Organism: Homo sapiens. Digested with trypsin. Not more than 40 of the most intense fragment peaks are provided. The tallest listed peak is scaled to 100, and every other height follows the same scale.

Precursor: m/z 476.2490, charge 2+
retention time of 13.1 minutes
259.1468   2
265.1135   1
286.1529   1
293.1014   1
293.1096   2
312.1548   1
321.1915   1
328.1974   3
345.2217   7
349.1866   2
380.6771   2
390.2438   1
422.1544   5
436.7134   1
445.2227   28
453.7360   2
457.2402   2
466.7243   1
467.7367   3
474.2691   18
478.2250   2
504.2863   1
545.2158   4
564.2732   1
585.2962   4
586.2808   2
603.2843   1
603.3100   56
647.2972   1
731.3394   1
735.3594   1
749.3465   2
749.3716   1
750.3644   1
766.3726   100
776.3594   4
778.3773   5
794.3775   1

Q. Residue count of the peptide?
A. Length: 7 residues.

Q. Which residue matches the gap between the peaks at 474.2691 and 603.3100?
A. The gap equals 129.0409 and corresponds to glutamate (E), which has a residue mass of 129.0426.

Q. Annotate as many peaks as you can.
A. 345.2217 -> y3 +VAR, 474.2691 -> y4 +E, 603.3100 -> y5 +E, 766.3726 -> y6 +Y, 349.1866 -> b2 +(+57.02)-KY, 478.2250 -> b3 +E, 328.1974 -> y3-17, 457.2402 -> y4-17, 585.2962 -> y5-18, 586.2808 -> y5-17, 749.3465 -> y6-17, 380.6771 -> b6-17^2+, 321.1915 -> a2, 467.7367 -> parent-17^2+, 422.1544 -> internal YEE

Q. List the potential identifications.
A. {"(+57.02)-KYEEVAR": 0.85, "K(+57.02)YEEVAR": 0.05}

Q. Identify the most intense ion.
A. At m/z 766.3726: y6, corresponding to the last 6 residues (YEEVAR), charge 1+.

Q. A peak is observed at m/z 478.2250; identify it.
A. The signal at m/z 478.2250 corresponds to b3, namely the first 3 residues (KYE), charge 1+.